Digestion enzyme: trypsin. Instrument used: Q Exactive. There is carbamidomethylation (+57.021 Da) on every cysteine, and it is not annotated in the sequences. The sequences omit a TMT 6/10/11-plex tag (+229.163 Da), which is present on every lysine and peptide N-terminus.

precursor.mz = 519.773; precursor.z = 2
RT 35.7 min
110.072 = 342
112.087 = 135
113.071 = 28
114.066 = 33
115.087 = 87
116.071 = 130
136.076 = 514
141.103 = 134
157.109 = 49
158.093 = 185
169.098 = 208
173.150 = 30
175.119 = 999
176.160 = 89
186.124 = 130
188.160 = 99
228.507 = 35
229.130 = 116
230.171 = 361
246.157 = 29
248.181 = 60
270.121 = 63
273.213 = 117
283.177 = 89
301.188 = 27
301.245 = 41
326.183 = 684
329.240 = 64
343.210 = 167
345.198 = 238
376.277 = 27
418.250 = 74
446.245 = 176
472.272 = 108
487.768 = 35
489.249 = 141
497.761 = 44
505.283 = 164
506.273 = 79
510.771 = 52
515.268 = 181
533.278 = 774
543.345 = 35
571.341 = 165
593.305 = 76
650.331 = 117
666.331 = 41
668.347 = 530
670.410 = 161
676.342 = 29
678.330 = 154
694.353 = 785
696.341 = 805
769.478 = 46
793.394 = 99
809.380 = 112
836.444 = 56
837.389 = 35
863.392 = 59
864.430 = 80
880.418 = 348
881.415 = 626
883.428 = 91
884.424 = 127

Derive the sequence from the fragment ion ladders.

Precursor m/z 519.773 at 2+ works out to 1037.531 Da neutral mass.

y ions in order from the C-terminus, measured from water plus a proton (19.018):
y1 175.119: +156.101 = R
y2 246.157: +71.038 = A
y3 343.210: +97.053 = P
y4 506.273: +163.063 = Y
y5 593.305: +87.032 = S
y6 694.353: +101.048 = T
MH+ minus the last y ion: 344.19 = D with the terminal +229.16

b ions in order from the N-terminus, measured from a proton (1.007):
b1 345.198: +344.191 = D with the terminal +229.16
b2 446.245: +101.047 = T
b3 533.278: +87.033 = S
b4 696.341: +163.063 = Y
b5 793.394: +97.053 = P
b6 864.430: +71.036 = A
Last b ion to MH+ minus water: 156.10 = R

Calculated mass 1037.534 Da; matched peptide DTSYPAR.

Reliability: almost certain
Fragment ions: 112.087 is imm. R-NH3 | 136.076 is imm. Y | 141.103 is PA-CO internal | 157.109 is y(1)-H2O | 158.093 is y(1)-NH3 | 169.098 is PA internal | 175.119 is y(1) | 229.130 is y(2)-NH3 | 230.171 is whole tag | 246.157 is y(2) | 326.183 is y(3)-NH3 | 343.210 is y(3) | 345.198 is b(1) | 418.250 is a(2) | 446.245 is b(2) | 489.249 is y(4)-NH3 | 505.283 is a(3) | 506.273 is y(4) | 510.771 is precursor-H2O^2 | 515.268 is b(3)-H2O | 533.278 is b(3) | 593.305 is y(5) | 668.347 is a(4) | 676.342 is y(6)-H2O | 678.330 is b(4)-H2O | 694.353 is y(6) | 696.341 is b(4) | 793.394 is b(5) | 864.430 is b(6)